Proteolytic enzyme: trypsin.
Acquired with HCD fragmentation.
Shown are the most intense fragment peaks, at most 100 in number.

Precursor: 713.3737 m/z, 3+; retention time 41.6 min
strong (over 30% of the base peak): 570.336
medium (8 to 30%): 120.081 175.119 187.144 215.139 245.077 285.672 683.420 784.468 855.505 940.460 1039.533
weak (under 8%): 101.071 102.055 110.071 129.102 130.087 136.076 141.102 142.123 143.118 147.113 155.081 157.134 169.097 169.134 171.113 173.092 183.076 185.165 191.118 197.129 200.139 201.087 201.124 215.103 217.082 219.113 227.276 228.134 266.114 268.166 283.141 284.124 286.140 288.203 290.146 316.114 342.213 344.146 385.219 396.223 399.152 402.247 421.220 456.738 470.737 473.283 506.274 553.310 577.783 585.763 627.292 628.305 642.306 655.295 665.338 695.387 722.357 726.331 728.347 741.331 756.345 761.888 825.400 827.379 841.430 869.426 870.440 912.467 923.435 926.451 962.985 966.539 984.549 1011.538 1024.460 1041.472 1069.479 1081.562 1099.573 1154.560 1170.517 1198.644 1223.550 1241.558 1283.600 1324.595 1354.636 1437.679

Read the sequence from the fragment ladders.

Since the precursor at m/z 713.3737 has charge 3+, its neutral mass is 2137.099 Da.

Start at 19.018 (water plus a proton) and follow the y series from the C-terminus:
y1 175.119: +156.101 = R
y2 288.203: +113.084 = L/I
y3 402.247: +114.044 = N
y4 473.283: +71.036 = A
y5 570.336: +97.053 = P
y6 683.420: +113.084 = L/I
y7 784.468: +101.048 = T
y8 855.505: +71.037 = A
y9 984.549: +129.044 = E
y10 1099.573: +115.024 = D
y11 1198.644: +99.071 = V
Spacing between the final y ion and MH+: 939.46 = a gap, not read here

Reading the b ions from the N-terminus, with a proton (1.007) as the start:
b2 215.139: +214.132 = a gap consistent with L/I + T
b? 665.338: +450.199 = a gap, not read here
b? 722.357: +57.019 = G
b? 869.426: +147.069 = F
b? 940.460: +71.034 = A
b? 1039.533: +99.073 = V
b? 1154.560: +115.027 = D
b? 1283.600: +129.040 = E
b? 1354.636: +71.036 = A

Partial sequence: [214.132][450.199]GFAVDEATLPANLR. I and L are not distinguished.

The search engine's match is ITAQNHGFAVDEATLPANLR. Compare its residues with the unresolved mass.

214.132 = IT (calculated 214.132)
450.199 = AQNH (calculated 450.198)
The peptide's calculated mass is 2137.092 Da.

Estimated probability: 99%
Explained peaks: 570.336 [y5] | 784.468 [y7] | 285.672 [y5++] | 683.420 [y6] | 940.460 [b9] | 187.144 [a2] | 855.505 [y8] | 245.077 [int(DE)] | 1039.533 [b10] | 120.081 [Imm-F] | 175.119 [y1] | 215.139 [b2] | 1154.560 [b11] | 553.310 [y5-NH3] | 1099.573 [y10] | 577.783 [b11++] | 102.055 [Imm-E] | 869.426 [b8] | 473.283 [y4] | 984.549 [y9] | 110.071 [Imm-H] | 283.141 [int(PAN)] | 1437.679 [b14-H2O] | 316.114 [int(DEA)] | 1283.600 [b12] | 197.129 [b2-H2O] | 665.338 [b6] | 217.082 [int(DE-CO)] | 143.118 [int(AV-CO)] | 173.092 [int(TA)] | 268.166 [b3-H2O] | 642.306 [b12++] | 402.247 [y3] | 191.118 [int(FA-CO)] | 101.071 [Imm-Q] | 722.357 [b7] | 841.430 [a8] | 470.737 [b9++] | 1354.636 [b13] | 169.097 [int(PA)] | 155.081 [int(TA-H2O)] | 396.223 [b4-H2O] | 912.467 [a9] | 966.539 [y9-H2O] | 923.435 [b9-NH3] | 385.219 [y3-NH3] | 215.103 [int(VD)] | 288.203 [y2] | 1011.538 [a10] | 171.113 [int(AV)] | 1081.562 [y10-H2O] | 1198.644 [y11] | 141.102 [int(PA-CO)] | 183.076 [int(EA-H2O)] | 228.134 [int(NL)] | 728.347 [b14++] | 344.146 [int(VDE)] | 286.140 [int(AVD)] | 219.113 [int(FA)] | 200.139 [int(NL-CO)] | 201.087 [int(EA)] | 342.213 [y6++]